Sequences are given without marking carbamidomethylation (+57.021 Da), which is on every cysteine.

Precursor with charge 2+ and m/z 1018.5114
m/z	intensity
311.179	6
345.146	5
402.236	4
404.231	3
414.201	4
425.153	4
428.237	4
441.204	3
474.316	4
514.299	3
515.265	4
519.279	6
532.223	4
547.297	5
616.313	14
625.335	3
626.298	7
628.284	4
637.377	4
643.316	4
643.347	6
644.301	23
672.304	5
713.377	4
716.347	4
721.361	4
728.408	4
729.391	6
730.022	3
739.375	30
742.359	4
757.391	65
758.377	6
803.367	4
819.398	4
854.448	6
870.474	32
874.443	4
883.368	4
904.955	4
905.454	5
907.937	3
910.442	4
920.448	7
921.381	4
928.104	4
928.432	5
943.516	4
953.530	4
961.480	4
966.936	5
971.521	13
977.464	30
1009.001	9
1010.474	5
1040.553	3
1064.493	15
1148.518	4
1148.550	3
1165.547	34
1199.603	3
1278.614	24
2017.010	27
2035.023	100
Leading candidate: IN(deam)TQWLLTSGTTEANAWK with an M+1 precursor
Estimated confidence: 70%
Also possible: INTQ(deam)WLLTSGTTEANAWK with an M+1 precursor [15%]
Protein's organism: Streptomyces avidinii
Measured neutral mass: 2035.008 Da (M+1 peak)
Assignments, assuming the first: [(2035.02, "prec"), (757.39, "b6"), (1165.55, "y11"), (870.47, "b7"), (739.38, "b6-H2O"), (977.46, "y9"), (1278.61, "y12"), (644.30, "b5"), (1064.49, "y10"), (616.31, "a5"), (971.52, "b8"), (1009.00, "prec-H2O 2+"), (920.45, "y8"), (626.30, "b5-H2O"), (729.39, "a6"), (961.48, "y17 2+"), (1148.52, "y11-NH3"), (819.40, "y7"), (1040.55, "b9-H2O"), (441.20, "b4-NH3"), (514.30, "int. WLLT"), (1199.60, "b11-NH3"), (404.23, "y3")]

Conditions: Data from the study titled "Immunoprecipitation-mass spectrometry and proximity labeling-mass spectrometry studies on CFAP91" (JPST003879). Material from Mus musculus was analysed. Digestion was done with trypsin.